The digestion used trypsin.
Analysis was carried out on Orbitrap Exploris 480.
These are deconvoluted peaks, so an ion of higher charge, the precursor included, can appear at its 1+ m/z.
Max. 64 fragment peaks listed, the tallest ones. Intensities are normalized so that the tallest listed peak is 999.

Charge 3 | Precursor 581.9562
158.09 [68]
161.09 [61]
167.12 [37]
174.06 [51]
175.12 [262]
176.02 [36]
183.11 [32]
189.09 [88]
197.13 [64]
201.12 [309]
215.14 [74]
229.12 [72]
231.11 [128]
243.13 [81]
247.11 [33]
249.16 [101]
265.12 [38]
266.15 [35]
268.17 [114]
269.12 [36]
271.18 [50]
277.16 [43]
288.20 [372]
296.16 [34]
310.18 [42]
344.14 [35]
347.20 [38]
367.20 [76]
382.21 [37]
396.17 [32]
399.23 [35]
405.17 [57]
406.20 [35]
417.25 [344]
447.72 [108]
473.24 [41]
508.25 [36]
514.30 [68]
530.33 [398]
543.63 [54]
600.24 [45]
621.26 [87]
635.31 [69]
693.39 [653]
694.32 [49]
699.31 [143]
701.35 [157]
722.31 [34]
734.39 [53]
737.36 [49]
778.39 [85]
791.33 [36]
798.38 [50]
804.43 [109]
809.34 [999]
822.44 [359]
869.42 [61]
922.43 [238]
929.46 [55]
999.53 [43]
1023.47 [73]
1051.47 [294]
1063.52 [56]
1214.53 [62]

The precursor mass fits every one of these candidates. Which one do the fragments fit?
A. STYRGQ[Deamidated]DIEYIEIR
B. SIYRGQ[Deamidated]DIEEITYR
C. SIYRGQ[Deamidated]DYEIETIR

A: STYRGQ[Deamidated]DIEYIEIR.

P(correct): 0.98
Identified fragments:
- 809.34: b7
- 693.39: y5
- 530.33: y4
- 288.20: y2
- 822.44: y6
- 417.25: y3
- 201.12: internal DI-CO
- 1051.47: b9
- 175.12: y1
- 922.43: b8
- 804.43: y6-H2O
- 249.16: internal YI-CO
- 189.09: b2
- 778.39: y12++
- 243.13: internal IE
- 215.14: internal IE-CO
- 1023.47: a9
- 229.12: internal DI
- 158.09: y1-NH3
- 1214.53: b10
- 161.09: a2
- 405.17: b7++
- 271.18: y2-NH3
- 694.32: b6
- 277.16: internal YI
- 265.12: internal TY
- 347.20: y5++
- 508.25: b4
- 791.33: b7-H2O
- 399.23: y3-H2O
- 406.20: internal IEY
- 247.11: internal TY-H2O
- 396.17: b7-H2O++